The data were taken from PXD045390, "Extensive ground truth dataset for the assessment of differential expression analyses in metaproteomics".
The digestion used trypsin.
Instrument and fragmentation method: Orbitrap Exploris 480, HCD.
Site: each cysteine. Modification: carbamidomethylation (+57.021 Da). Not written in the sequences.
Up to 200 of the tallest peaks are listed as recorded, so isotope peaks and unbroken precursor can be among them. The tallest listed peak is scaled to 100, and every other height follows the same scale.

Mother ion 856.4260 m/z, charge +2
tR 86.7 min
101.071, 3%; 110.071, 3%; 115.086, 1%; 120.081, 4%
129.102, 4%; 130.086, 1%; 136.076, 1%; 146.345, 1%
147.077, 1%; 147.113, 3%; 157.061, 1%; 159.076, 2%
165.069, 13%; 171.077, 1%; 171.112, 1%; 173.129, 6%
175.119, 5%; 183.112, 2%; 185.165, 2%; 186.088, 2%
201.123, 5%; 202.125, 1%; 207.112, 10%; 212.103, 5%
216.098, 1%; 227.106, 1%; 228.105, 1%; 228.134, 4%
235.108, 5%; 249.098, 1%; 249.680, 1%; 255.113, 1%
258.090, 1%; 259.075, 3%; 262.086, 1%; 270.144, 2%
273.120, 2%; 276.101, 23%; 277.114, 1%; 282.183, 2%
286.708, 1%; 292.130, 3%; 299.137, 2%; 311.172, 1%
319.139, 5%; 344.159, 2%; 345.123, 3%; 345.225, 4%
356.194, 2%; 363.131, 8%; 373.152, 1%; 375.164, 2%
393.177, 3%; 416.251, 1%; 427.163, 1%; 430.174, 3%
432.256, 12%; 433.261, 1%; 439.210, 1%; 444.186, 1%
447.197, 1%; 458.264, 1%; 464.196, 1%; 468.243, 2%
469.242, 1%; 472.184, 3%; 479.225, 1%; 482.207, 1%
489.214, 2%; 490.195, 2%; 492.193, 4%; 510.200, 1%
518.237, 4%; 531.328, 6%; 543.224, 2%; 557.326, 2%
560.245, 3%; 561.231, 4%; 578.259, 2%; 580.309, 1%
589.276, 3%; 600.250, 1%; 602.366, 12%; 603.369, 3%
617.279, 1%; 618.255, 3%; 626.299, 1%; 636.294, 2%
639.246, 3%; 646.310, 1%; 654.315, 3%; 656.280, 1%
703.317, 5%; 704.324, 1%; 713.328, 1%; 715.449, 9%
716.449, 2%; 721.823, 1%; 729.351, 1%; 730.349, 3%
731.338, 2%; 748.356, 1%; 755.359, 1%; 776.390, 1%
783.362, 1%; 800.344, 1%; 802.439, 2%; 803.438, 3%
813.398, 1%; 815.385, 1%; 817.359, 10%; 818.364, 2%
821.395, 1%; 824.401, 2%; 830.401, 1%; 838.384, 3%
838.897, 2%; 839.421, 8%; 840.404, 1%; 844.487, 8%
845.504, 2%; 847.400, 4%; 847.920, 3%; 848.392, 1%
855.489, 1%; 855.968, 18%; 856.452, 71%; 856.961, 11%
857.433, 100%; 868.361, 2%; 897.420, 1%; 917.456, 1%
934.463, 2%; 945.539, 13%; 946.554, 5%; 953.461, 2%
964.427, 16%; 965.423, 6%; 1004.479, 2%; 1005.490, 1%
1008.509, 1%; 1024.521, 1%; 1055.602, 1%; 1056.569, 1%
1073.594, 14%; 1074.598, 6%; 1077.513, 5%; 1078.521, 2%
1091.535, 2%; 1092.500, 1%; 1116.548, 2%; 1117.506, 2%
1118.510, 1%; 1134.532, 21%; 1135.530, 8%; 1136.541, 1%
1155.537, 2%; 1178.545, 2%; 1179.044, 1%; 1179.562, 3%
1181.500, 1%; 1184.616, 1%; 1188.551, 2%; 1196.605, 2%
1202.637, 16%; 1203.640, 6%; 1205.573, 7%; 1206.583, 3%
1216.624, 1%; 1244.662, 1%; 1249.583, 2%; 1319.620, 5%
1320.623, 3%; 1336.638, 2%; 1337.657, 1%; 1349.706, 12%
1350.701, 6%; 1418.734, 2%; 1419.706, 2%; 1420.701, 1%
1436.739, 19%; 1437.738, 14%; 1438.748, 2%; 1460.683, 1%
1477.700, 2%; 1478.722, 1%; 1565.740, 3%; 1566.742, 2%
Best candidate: M[+15.9949]QSFEQTEIAVSGLR
Match probability: 0.90
Also possible: none
Mods: oxidation on M1
Chemical formula: C72H118N20O26S
Error: +7.5 ppm
Cleavages seen: 12 of 14
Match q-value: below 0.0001
Neutral mass: 1710.837 Da
Order taken from the database: M1-Q2, G13-L14
Ions assigned: imm Q at 101.07; imm F at 120.08; internal-AV at 171.11; y1 at 175.12; internal-SF-CO at 207.11; b2-CH4SO at 212.10; internal-QS at 216.10; internal-SF at 235.11; b2-H2O at 258.09; b2-NH3 at 259.08; b2 at 276.10; b3-CH4SO at 299.14; b3-H2O at 345.12; y3 at 345.23; b3 at 363.13; y4 at 432.26; y4 isotope at 433.26; a4 at 482.21; b4-H2O at 492.19; b4 at 510.20; y5 at 531.33; y6 at 602.37; y6 isotope at 603.37; b5 at 639.25; y7 at 715.45; y7 isotope at 716.45; y8 at 844.49; precursor-NH3^2 at 847.92; b7 at 868.36; y9 at 945.54; y10-NH3 at 1056.57; y10 at 1073.59; y10 isotope at 1074.60; b10 at 1181.50; y11-H2O at 1184.62; y11 at 1202.64; y11 isotope at 1203.64; y12 at 1349.71; y12 isotope at 1350.70; y13-H2O at 1418.73; y13-NH3 at 1419.71; y13-NH3 isotope at 1420.70; y13 at 1436.74; y13 isotope at 1437.74; y13 2nd isotope at 1438.75